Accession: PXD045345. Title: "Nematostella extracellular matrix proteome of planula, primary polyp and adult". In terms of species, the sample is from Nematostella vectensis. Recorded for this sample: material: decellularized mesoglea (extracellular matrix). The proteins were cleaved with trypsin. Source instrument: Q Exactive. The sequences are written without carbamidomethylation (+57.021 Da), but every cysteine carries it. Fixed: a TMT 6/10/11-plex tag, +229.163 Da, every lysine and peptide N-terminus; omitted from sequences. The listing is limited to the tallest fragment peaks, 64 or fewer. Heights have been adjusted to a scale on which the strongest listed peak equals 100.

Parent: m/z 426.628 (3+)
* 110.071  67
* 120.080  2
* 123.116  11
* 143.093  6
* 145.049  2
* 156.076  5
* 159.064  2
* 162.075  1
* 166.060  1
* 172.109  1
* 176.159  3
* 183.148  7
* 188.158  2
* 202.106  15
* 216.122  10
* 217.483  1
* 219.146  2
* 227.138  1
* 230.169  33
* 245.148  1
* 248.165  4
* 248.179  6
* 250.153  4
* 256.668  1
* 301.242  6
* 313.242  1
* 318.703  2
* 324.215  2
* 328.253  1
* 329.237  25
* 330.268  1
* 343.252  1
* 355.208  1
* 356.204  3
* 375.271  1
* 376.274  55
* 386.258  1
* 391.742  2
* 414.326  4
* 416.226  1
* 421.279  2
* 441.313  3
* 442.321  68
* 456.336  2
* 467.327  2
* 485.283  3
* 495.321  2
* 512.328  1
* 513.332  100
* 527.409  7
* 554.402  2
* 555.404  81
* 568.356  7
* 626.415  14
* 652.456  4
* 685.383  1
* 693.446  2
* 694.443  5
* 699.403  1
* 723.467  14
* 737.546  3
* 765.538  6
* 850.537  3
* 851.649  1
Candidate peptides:
  VLIPLHK, 0.98
PTMs: only the fixed ones
Theoretical neutral mass: 1276.8637 Da
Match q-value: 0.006
Protein: Serine/threonine protein phosphatase 2A regulatory subunit (NEMVEDRAFT_v1g159439, A7RJB0)
Species: Nematostella vectensis
Precursor neutral mass: 1276.862 Da
Residues whose order the peaks leave open: none
Annotation: 513.332 -> y2, 555.404 -> b3, 442.321 -> b2, 110.071 -> Imm-H, 376.274 -> y1, 230.169 -> intact tag, 329.237 -> b1, 626.415 -> y3, 723.467 -> y4, 527.409 -> a3, 765.538 -> b5, 301.242 -> a1, 414.326 -> a2, 652.456 -> b4, 737.546 -> a5, 495.321 -> y2-H2O